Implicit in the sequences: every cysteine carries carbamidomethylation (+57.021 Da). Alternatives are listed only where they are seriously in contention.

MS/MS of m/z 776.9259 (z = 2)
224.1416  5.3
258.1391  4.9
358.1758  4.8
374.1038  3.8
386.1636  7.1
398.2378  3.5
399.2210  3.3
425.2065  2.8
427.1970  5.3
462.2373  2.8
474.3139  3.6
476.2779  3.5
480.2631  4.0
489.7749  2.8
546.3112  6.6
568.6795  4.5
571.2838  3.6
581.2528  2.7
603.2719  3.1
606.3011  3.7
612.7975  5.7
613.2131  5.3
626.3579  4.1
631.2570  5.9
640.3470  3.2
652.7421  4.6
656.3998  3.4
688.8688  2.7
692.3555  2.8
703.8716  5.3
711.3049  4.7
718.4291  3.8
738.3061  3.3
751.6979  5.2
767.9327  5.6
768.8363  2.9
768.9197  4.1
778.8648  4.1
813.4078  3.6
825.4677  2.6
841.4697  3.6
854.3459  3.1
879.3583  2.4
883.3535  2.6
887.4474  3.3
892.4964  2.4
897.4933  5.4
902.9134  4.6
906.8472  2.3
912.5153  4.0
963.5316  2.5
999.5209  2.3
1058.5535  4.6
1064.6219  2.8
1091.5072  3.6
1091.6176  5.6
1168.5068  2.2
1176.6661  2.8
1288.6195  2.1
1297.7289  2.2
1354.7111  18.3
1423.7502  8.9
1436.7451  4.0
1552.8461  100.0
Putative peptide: KAGPSLSSLHLWEK [0.90]
Molecular formula: C71H113N19O20 | Monoisotopic mass: 1551.8409 Da | Mass error: -2.4 ppm | Intensity explained: 39% | Bonds covered: 6 of 13 | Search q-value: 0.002 | Taxon: Mus musculus | Order not fixed by the main ion series: K1-L6, W12-E13
Ions assigned:
m/z 462.2373: y3
m/z 489.7749: b10²⁺
m/z 546.3112: b11²⁺
m/z 640.3470: y11-NH3²⁺
m/z 703.8716: b13²⁺
m/z 767.9327: precursor-H2O²⁺
m/z 825.4677: y6
m/z 841.4697: b9
m/z 999.5209: y8
m/z 1091.6176: b11
m/z 1552.8461: precursor

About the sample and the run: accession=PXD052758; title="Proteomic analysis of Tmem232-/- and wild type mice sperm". The origin of the sample is Mus musculus. Conditions of this sample: material: sperm from caudal epididymis; time: 8 weeks old; multiplexed genotypes: Tmem232 knockout and wild type. Peptides were generated by digestion with trypsin. The mass spectrometer used for acquisition was timsTOF Pro. Peaks come from MaxQuant's processed lists, in which most multiply charged fragments are given as 1+.